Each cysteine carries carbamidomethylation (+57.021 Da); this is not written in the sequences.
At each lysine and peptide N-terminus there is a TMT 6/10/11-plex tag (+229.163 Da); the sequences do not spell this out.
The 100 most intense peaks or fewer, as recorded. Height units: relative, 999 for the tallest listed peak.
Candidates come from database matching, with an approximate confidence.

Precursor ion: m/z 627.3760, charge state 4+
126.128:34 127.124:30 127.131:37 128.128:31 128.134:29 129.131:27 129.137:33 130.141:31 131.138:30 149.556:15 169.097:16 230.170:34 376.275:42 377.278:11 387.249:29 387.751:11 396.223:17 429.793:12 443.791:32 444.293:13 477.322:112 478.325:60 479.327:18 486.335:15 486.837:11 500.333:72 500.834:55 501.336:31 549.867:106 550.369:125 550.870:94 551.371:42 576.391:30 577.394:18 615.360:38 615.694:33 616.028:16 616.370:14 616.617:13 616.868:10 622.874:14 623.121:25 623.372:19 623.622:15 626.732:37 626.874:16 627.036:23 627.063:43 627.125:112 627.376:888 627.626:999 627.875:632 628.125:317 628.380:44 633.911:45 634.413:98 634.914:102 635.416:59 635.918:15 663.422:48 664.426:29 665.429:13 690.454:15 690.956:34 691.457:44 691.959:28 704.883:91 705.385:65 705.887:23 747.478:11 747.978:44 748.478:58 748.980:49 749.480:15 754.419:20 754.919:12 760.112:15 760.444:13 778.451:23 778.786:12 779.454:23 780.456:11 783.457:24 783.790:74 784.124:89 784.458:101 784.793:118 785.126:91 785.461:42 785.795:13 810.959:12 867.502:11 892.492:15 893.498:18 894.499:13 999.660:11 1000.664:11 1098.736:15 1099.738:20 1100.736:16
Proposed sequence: unidentified
Neutral mass: 2505.475 Da

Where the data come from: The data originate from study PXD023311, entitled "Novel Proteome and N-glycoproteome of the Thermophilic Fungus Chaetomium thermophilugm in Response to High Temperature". Organism of origin: Thermochaetoides thermophila. Recorded for this sample: strain: CGMCC 3.17990; material: mycelium; medium: CCM medium; time: 3 days growth; temperature: 30, 50 and 55 °C mixed in one TMT set; fraction: 14. Protease for the digest: trypsin. Spectra from Q Exactive Plus, fragmentation method HCD.